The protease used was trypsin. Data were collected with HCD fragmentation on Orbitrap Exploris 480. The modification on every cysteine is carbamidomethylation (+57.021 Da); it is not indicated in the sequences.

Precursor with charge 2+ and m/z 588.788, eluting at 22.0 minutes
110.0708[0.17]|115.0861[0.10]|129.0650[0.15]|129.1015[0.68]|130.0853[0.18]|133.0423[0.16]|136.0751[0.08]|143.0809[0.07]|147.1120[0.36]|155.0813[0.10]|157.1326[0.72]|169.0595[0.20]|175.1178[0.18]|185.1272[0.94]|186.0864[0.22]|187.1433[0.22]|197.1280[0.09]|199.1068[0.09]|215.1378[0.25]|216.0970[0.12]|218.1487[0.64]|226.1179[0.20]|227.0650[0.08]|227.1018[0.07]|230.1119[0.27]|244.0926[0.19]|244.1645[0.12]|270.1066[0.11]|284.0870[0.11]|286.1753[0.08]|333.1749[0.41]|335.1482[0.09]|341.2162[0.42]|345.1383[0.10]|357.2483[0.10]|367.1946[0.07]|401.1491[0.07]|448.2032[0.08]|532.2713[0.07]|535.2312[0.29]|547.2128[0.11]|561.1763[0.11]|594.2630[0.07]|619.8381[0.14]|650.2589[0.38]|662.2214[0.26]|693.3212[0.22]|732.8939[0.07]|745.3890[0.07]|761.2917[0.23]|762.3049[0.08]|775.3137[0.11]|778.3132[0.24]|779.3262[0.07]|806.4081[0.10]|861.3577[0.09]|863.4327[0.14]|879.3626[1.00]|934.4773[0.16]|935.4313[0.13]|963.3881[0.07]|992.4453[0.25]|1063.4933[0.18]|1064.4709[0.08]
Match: LAITQDSDN[Deamidated]AK
Confidence: high, 99%
Mods: deamidation on N9
Molecular formula: C48H81N13O21
Monoisotopic mass: 1175.5670 Da
Matched intensity: 61%
Cleavages seen: 10 of 10
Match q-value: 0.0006
What each peak is:
y1 +K: 147.1120
y2 +A: 218.1487
y3 +N[Deamidated]: 333.1749
y4 +D: 448.2032
y5 +S: 535.2312
y6 +D: 650.2589
y7 +Q: 778.3132
y8 +T: 879.3626
y9 +I: 992.4453
y10 +A: 1063.4933
b2 +LA: 185.1272
y1-18: 129.1015
y1-17: 130.0853
y7-17: 761.2917
y8-18: 861.3577
a2: 157.1326
internal IT-28: 187.1433
internal IT-18: 197.1280
internal IT: 215.1378
internal QD-28: 216.0970
internal TQ: 230.1119
internal QD: 244.0926
internal AIT: 286.1753
internal TQD: 345.1383